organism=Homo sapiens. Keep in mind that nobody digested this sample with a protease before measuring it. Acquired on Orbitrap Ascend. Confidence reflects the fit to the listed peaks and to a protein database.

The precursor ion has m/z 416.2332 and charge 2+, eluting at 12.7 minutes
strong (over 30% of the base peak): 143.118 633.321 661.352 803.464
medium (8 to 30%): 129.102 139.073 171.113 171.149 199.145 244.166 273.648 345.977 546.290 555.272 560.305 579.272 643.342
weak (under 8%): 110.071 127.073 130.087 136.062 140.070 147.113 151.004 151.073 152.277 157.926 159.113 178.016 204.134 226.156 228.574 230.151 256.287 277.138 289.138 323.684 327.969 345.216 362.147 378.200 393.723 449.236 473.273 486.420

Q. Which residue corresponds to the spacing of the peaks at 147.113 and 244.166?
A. Gap 97.053: proline (P), residue mass 97.053.

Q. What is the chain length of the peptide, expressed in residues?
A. 9 residues.

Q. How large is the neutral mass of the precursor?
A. The calculation (m/z − 1.00728) × 2 returns 830.452 Da.

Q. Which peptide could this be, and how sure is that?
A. AVTSAGTPK
Reliability: confident

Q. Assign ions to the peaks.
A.
mz,ion
129.102,y1-H2O
130.087,y1-NH3
143.118,a2
147.113,y1
171.113,b2
226.156,y2-H2O
244.166,y2
345.216,y3
473.273,y5
560.305,y6
643.342,y7-H2O
661.352,y7

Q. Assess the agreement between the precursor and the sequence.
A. Theoretical m/z 416.2322; mass error +2.5 ppm.